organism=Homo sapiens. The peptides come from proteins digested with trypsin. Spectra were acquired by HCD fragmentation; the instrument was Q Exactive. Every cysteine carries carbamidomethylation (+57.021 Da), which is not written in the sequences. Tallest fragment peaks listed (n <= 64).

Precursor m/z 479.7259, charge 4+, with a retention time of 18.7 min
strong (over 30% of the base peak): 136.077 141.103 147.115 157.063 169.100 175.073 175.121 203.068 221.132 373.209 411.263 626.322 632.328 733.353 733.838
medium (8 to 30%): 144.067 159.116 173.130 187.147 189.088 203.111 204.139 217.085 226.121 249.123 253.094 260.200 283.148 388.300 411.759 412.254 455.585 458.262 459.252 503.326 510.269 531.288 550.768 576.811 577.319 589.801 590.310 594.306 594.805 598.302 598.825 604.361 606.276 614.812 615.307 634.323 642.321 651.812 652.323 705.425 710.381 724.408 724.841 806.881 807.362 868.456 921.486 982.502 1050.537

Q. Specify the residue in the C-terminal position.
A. Lysine [K].

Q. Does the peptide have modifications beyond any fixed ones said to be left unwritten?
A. Nope.

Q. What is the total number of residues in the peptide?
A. 16 amino acid residues.

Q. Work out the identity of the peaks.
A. 147.115 (y1 +K), 260.200 (y2 +L), 388.300 (y3 +K), 503.326 (y4 +D), 604.361 (y5 +T), 705.425 (y6 +T), 921.486 (y8 +DT), 1050.537 (y9 +E), 594.306 (y10++ +H), 651.812 (y11++ +D), 733.353 (y12++ +Y), 806.881 (y13++ +F), 203.068 (b2 +SD), 724.841 (y12-NH3++), 175.073 (a2), 136.077 (imm(Y)), 594.805 (y10++ 13C)

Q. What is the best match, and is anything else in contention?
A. SDTFYDHEDTTTDKLK - 0.99

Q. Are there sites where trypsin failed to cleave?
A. The missed-cleavage count is 1, with no cut after K14.

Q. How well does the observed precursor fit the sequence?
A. Theoretical m/z 479.7194; mass error +13.6 ppm.